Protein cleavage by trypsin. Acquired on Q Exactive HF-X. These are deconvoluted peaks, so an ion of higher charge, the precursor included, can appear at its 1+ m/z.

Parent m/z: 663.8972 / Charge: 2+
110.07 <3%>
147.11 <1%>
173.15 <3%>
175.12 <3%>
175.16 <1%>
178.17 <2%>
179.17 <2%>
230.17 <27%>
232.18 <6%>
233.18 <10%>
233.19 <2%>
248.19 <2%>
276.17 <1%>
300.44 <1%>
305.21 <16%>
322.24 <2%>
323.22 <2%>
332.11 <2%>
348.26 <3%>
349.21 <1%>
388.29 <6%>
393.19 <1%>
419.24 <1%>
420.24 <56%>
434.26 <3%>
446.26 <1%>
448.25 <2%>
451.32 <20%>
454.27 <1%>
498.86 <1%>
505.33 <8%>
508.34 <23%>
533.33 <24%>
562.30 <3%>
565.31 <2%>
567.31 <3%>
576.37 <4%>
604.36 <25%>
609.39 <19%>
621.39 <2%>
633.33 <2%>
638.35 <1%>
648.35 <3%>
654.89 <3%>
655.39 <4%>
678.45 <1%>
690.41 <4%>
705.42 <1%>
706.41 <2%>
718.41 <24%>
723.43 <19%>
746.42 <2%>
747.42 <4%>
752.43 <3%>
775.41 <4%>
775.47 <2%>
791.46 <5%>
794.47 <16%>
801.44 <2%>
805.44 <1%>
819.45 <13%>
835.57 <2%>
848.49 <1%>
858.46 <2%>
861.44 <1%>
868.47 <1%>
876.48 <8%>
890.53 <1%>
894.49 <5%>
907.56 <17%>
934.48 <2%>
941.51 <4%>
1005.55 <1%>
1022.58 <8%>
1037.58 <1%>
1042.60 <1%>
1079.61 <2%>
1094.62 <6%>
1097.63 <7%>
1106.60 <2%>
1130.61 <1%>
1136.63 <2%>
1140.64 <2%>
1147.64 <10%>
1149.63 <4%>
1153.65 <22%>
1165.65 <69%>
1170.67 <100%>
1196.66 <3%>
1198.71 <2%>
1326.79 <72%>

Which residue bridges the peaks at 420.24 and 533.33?
With a residue mass of 113.08, leucine or isoleucine (L/I) matches the gap of 113.09.

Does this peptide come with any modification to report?
Yes, this peptide has a TMTpro tag on the N-terminus and a TMTpro tag on K7.

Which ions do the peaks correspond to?
m/z 451.32: y1+ +K(tmtpro)
m/z 508.34: y2+ +G
m/z 609.39: y3+ +T
m/z 723.43: y4+ +N
m/z 794.47: y5+ +A
m/z 907.56: y6+ +L
m/z 420.24: b1+ +(tmtpro)-D
m/z 533.33: b2+ +L
m/z 604.36: b3+ +A
m/z 718.41: b4+ +N
m/z 819.45: b5+ +T
m/z 876.48: b6+ +G
m/z 705.42: y4-H2O+
m/z 706.41: y4-NH3+
m/z 890.53: y6-NH3+
m/z 801.44: b5-H2O+
m/z 858.46: b6-H2O+
m/z 505.33: a2+
m/z 576.37: a3+
m/z 690.41: a4+
m/z 791.46: a5+
m/z 848.49: a6+
m/z 654.89: prec-H2O++
m/z 655.39: prec-NH3++
m/z 1326.79: prec+
m/z 305.21: whole tag

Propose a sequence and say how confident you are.
(tmtpro)-DLANTGK(tmtpro) (0.99)